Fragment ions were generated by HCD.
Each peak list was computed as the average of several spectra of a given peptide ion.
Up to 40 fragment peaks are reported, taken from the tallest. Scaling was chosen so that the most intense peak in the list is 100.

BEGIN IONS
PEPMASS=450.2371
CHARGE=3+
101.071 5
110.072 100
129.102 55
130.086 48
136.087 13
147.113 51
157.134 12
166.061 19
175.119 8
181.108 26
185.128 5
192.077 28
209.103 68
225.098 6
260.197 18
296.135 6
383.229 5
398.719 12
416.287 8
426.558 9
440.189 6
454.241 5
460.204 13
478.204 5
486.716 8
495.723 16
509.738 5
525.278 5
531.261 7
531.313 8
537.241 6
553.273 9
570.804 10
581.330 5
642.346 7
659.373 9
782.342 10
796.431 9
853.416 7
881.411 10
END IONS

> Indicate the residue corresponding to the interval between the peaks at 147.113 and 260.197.
The peaks are 113.084 apart, matching leucine or isoleucine (L/I) with residue mass 113.084.

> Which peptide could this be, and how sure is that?
AHSSGIHQDGVLK (99%)

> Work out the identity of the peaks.
110.07 H immonium, 209.10 b2+, 129.10 y1-H2O+, 147.11 y1+, 130.09 y1-NH3+, 181.11 a2+, 260.20 y2+, 495.72 b10++, 398.72 y7++, 570.80 y11++, 553.27 b6+, 796.43 y7+, 659.37 y6+, 426.56 y12+++, 486.72 b10-H2O++, 531.31 y5+, 416.29 y4+, 642.35 y6-NH3+, 440.19 b5+, 225.10 HS internal, 296.14 b3+, 101.07 Q immonium, 525.28 a6+